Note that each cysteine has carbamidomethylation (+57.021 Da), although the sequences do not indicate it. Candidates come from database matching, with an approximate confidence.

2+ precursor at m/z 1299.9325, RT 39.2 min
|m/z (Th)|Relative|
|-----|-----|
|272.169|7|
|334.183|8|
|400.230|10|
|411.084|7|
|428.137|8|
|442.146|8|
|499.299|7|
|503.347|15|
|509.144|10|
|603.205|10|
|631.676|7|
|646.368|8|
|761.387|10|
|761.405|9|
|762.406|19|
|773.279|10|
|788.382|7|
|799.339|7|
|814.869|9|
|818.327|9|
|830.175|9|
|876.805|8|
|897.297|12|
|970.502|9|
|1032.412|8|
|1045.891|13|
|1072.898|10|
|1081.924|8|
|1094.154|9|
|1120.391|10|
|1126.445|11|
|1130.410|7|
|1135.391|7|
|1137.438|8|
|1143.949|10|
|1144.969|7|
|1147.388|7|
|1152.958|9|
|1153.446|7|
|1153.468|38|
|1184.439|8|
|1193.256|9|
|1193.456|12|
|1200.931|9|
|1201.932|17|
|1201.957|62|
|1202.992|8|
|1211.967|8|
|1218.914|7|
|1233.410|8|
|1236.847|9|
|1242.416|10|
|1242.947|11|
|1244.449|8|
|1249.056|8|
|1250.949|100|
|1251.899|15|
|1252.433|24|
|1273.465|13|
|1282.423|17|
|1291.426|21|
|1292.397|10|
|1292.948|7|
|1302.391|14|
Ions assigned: {"272.17": "y2 +PR", "400.23": "y3 +Q", "499.30": "y4 +V", "646.37": "y5 +F", "761.39": "y6 +D", "1273.47": "y10", "411.08": "b3 +NES[+79.9663]", "897.30": "b7", "1045.89": "y17-H3PO4 2+", "1250.95": "parent-H3PO4 2+", "1291.43": "parent-NH3 2+"}
Peptide call: NES[+79.9663]EDNKFS[+79.9663]DDS[+79.9663]DDDFVQPR
Match confidence: 65%
Measured neutral mass: 2597.850 Da

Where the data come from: The biological source of the sample is Homo sapiens. Proteolytic enzyme: trypsin. The experiment used autoflex as its mass spectrometer.